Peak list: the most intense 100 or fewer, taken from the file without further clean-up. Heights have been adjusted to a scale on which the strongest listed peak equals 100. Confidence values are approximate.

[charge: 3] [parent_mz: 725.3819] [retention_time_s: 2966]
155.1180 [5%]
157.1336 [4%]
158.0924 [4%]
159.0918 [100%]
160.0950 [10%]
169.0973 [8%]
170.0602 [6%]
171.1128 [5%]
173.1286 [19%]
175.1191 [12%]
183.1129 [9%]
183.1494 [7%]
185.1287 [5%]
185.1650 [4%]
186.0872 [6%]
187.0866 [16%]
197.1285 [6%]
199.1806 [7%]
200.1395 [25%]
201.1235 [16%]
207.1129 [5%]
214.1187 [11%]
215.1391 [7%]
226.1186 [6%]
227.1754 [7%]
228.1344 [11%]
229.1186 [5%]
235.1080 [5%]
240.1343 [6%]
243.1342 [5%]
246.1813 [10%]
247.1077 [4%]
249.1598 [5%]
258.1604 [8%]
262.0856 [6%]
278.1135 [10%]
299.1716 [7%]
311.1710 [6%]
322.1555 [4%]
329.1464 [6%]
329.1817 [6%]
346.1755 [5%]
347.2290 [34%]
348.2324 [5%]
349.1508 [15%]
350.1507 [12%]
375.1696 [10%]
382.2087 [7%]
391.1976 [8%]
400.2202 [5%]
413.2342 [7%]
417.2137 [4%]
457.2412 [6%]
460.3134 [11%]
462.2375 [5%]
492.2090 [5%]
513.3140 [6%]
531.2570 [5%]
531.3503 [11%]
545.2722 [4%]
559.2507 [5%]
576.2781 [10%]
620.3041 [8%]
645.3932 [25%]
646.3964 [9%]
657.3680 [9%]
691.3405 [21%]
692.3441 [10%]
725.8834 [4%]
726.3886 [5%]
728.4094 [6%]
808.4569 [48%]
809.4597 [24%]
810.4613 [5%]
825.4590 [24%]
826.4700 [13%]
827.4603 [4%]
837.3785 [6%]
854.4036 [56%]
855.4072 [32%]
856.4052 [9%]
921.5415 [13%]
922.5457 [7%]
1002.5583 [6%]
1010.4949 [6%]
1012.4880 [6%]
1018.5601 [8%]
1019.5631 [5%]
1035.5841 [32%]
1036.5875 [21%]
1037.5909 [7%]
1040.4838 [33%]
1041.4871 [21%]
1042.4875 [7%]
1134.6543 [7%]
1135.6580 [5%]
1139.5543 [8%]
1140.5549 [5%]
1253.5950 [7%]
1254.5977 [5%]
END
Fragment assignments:
m/z 157.13: internal-AI-CO
m/z 158.09: internal-NA-CO
m/z 159.09: imm(W)
m/z 160.10: imm(W) M+1
m/z 173.13: internal-TV-CO
m/z 183.11: b2-NH3
m/z 185.13: internal-AI
m/z 186.09: internal-NA
m/z 197.13: internal-IT-H2O
m/z 200.14: b2
m/z 201.12: internal-TV
m/z 207.11: internal-YA-CO
m/z 214.12: internal-VN
m/z 215.14: internal-IT
m/z 228.13: internal-NL
m/z 235.11: internal-YA
m/z 246.18: y2
m/z 278.11: internal-YN
m/z 299.17: internal-NAI
m/z 311.17: b3-H2O
m/z 322.16: internal-YW-CO
m/z 329.15: internal-AEQ
m/z 329.18: b3
m/z 346.18: b6²⁺
m/z 347.23: y3
m/z 348.23: y3 M+1
m/z 349.15: internal-YNA
m/z 350.15: internal-YW
m/z 391.20: internal-NLY
m/z 400.22: internal-NAIT
m/z 457.24: b4
m/z 460.31: y4
m/z 462.24: internal-LYNA
m/z 492.21: internal-AEQY
m/z 531.35: y5
m/z 620.30: b5
m/z 645.39: y6
m/z 646.40: y6 M+1
m/z 691.34: b6
m/z 692.34: b6 M+1
m/z 808.46: y7
m/z 809.46: y7 M+1
m/z 810.46: y7 M+2
m/z 837.38: b7-NH3
m/z 854.40: b7
m/z 855.41: b7 M+1
m/z 856.41: b7 M+2
m/z 921.54: y8
m/z 922.55: y8 M+1
m/z 1012.49: a8
m/z 1018.56: y9-NH3
m/z 1019.56: y9-NH3 M+1
m/z 1035.58: y9
m/z 1036.59: y9 M+1
m/z 1037.59: y9 M+2
m/z 1040.48: b8
m/z 1041.49: b8 M+1
m/z 1042.49: b8 M+2
m/z 1134.65: y10
m/z 1135.66: y10 M+1
m/z 1139.55: b9
m/z 1140.55: b9 M+1
m/z 1253.60: b10
m/z 1254.60: b10 M+1
Sequences that fit:
- KAEQYAYWVNLYNAITVK: 99%
Modifications: none | Elemental formula: C103H152N24O28 | Calculated monoisotopic mass: 2173.1208 Da | Matched intensity: 77% | Cleavages seen: 15 of 17 | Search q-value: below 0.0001 | Taxon: Aliivibrio salmonicida | Measured neutral mass: 2173.124 Da

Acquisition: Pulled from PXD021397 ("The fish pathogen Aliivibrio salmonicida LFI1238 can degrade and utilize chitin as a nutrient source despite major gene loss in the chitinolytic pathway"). Taxon: Aliivibrio salmonicida LFI1238. The sample: strain: LFI1238; medium: minimal medium with 1% beta-chitin as sole carbon source; time: mid-exponential phase. The protein sample was treated with trypsin for digestion. Instrument used: Q Exactive. Fragmentation used: HCD.